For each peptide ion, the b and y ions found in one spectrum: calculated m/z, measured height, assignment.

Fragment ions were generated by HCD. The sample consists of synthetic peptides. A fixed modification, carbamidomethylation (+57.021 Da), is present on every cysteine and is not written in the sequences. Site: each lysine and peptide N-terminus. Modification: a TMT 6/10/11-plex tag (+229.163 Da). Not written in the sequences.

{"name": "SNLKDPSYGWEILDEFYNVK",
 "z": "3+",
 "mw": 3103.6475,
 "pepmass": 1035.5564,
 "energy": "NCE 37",
 "mass_to_charge": [317.202,376.276,431.245,451.297,475.344,508.811,544.329,589.387,600.853,682.385,710.895,752.450,803.935,868.456,899.519,901.587,924.998,1016.614,1028.561,1039.054,1143.588,1256.672,1369.756],
 "intensity": [6,47,8,3,18,100,6,30,7,10,15,21,7,28,11,5,7,20,8,3,9,5,2],
 "label": ["b1","y1","b2","b4^2","y2","b5^2","b3","y3","b7^2","b8^2","b9^2","y4","b10^2","b11^2","y5","b4","b12^2","b5","y6","b14^2","y7","y8","y9"]}

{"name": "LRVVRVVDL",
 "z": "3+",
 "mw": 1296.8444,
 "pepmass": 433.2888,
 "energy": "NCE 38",
 "mass_to_charge": [132.102,247.129,250.181,299.716,343.254,349.250,427.300,476.835,478.306,499.355,526.369,601.367,697.492,700.435,799.504],
 "intensity": [92,58,100,17,37,42,46,12,12,8,33,21,8,17,17],
 "label": ["y1","y2","b2^2","b3^2","b1","b4^2","b5^2","b6^2","y8^2","b2","b7^2","y5","b4","y6","y7"]}

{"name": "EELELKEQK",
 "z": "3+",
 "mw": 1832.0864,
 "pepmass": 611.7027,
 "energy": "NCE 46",
 "mass_to_charge": [359.213,376.276,488.255,504.334,601.339,633.377,729.416,730.382,843.466],
 "intensity": [63,41,100,29,53,27,7,96,24],
 "label": ["b1","y1","b2","y2","b3","y3","b8^2","b4","b5"]}

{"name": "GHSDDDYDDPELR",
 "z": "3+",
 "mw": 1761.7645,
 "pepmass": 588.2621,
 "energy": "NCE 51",
 "mass_to_charge": [175.119,212.629,256.145,257.653,287.192,288.203,313.658,371.172,417.246,424.251,428.685,511.283,514.298,626.310,741.336,856.363],
 "intensity": [81,67,16,3,73,86,36,28,10,59,8,4,100,11,9,9],
 "label": ["y1","b2^2","b3^2","y4^2","b1","y2","b4^2","b5^2","y3","b2","b6^2","b3","y4","b4","b5","b6"]}

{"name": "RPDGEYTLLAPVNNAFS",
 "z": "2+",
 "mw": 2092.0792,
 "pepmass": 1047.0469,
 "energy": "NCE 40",
 "mass_to_charge": [253.118,386.271,483.324,581.309,598.351,637.851,655.372,673.369,721.896,748.362,771.430,784.415,828.451,885.473,947.478,1048.526,1161.610,1274.694,1345.731],
 "intensity": [10,35,2,100,85,53,3,45,3,4,2,13,9,3,5,16,23,24,21],
 "label": ["y2","b1","b2","b8^2","b3","b9^2","b4","b10^2","b11^2","y7","b12^2","b5","b13^2","b14^2","b6","b7","b8","b9","b10"]}

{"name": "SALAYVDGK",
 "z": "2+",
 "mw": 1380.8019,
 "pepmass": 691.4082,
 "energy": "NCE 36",
 "mass_to_charge": [317.202,376.276,388.239,433.297,501.323,548.324,572.361,647.393,735.424,810.456,834.492,881.493,949.519,994.577,1006.541,1065.614],
 "intensity": [24,13,45,100,45,27,52,21,33,24,14,24,34,9,4,8],
 "label": ["b1","y1","b2","y2","b3","y3","b4","y4","b5","y5","b6","y6","b7","y7","b8","y8"]}

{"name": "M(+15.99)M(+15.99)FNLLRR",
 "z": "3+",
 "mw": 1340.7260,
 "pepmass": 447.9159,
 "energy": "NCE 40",
 "mass_to_charge": [166.114,175.119,222.656,279.198,331.220,336.219,377.206,409.753,444.304,483.271,524.241,557.388,671.431,818.500],
 "intensity": [2,100,6,10,7,7,20,19,10,4,5,6,4,2],
 "label": ["y2^2","y1","y3^2","y4^2","y2","y5^2","b1","y6^2","y3","y7^2","b2","y4","y5","y6"]}

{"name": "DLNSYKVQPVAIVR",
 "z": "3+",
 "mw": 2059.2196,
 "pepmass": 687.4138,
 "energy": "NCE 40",
 "mass_to_charge": [175.119,274.187,345.197,387.271,441.282,458.281,557.377,572.324,590.342,619.911,639.877,654.430,659.356,701.443,703.906,744.959,752.432,782.488,801.980,822.419,837.485,858.522,881.557,894.027,943.561,1179.677,1238.815,1278.746,1401.878,1673.963],
 "intensity": [95,12,68,10,4,24,6,30,79,9,42,69,25,6,100,17,8,30,43,18,30,16,32,6,19,4,6,2,2,4],
 "label": ["y1","y2","b1","y3","y8^2","b2","y5","b3","b6^2","y9^2","b7^2","y6","b4","y10^2","b8^2","y11^2","b9^2","y7","y12^2","b5","b11^2","y13^2","y8","b12^2","b13^2","b6","y9","b7","y10","b11"]}

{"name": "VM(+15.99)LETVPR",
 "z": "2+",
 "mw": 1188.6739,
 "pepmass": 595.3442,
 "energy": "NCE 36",
 "mass_to_charge": [175.119,272.172,329.239,371.240,472.288,476.274,589.358,601.330,714.414,718.401,819.448,861.450,918.517,1015.570],
 "intensity": [50,76,79,23,100,20,18,20,29,27,36,8,14,3],
 "label": ["y1","y2","b1","y3","y4","b2","b3","y5","y6","b4","b5","y7","b6","b7"]}

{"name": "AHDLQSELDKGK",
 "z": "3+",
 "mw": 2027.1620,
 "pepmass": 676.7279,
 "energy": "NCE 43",
 "mass_to_charge": [219.637,277.150,301.207,333.692,376.276,395.781,397.722,433.297,438.266,453.295,509.837,553.293,574.358,617.874,666.377,681.903,738.445,790.555,794.436,795.959,864.488,881.468,905.582,1010.510,1018.666,1234.741,1238.621],
 "intensity": [7,12,61,4,44,53,5,38,26,4,8,100,2,5,20,7,11,15,13,6,5,4,4,7,5,7,8],
 "label": ["b2^2","b3^2","b1","b4^2","y1","y3^2","b5^2","y2","b2","y4^2","y5^2","b3","y6^2","y7^2","b4","y8^2","y9^2","y3","b5","y10^2","y11^2","b6","y4","b7","y5","y7","b9"]}